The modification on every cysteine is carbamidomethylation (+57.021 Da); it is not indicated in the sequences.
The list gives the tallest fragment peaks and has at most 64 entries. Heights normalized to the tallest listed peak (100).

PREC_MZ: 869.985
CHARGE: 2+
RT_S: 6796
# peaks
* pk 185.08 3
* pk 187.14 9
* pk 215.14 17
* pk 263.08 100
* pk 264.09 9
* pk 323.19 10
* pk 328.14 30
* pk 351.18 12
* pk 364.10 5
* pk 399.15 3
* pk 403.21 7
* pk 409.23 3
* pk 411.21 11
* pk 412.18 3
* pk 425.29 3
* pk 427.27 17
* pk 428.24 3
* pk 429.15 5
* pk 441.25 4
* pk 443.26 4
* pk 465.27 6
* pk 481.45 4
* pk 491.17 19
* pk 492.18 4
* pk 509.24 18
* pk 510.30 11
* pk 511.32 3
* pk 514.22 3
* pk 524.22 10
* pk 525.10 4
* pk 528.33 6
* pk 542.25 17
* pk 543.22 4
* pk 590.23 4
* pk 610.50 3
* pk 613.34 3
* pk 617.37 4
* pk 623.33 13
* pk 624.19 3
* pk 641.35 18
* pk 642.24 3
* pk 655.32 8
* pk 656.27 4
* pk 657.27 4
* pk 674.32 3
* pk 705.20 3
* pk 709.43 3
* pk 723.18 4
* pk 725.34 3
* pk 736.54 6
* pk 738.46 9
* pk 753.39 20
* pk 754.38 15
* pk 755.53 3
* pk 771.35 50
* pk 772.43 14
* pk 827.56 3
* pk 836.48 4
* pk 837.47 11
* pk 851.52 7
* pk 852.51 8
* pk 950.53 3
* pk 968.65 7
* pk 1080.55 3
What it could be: {"TIIVDVLDVPGPVGTPF": "99%"}
Elemental formula: C82H131N17O24
Calculated monoisotopic mass: 1737.9553 Da
Explained intensity: 67%
Backbone bonds with an ion: 11 of 16
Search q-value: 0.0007
Protein: Titin (TTN, Q8WZ42)
Protein's organism: Homo sapiens
Measured neutral mass: 1737.955 Da
Cleavage: one end was not made by the enzyme
Peaks accounted for: 263.08 [y2], 771.35 [y8], 328.14 [b3], 753.39 [y8-H2O], 641.35 [b6], 542.25 [b5], 215.14 [b2], 427.27 [b4], 754.38 [b7], 772.43 [y8 13C], 623.33 [b6-H2O], 524.22 [b5-H2O], 187.14 [a2], 968.65 [b9], 851.52 [b8-H2O], 403.21 [y4-H2O], 736.54 [b7-H2O], 364.10 [y3], 543.22 [b5 13C], 617.37 [y6], 525.10 [b5-H2O 13C], 409.23 [b4-H2O], 624.19 [b6-H2O 13C], 399.15 [a4], 755.53 [b7 13C], 1080.55 [y11-H2O], 514.22 [a5], 428.24 [b4 13C], 674.32 [y7], 950.53 [b9-H2O], 613.34 [a6], 642.24 [b6 13C]

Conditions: Sample from Homo sapiens. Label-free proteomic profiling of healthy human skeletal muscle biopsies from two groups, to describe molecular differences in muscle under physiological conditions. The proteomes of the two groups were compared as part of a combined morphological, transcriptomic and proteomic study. Recorded for this sample: material: skeletal muscle biopsy; clinical group: healthy (no neuromuscular disorder); extract: whole tissue protein lysate, tryptic digest. Digestion of the proteins employed trypsin. These are HCD spectra acquired on Orbitrap Fusion Lumos. The fragment scans are low resolution (about ±0.5 m/z).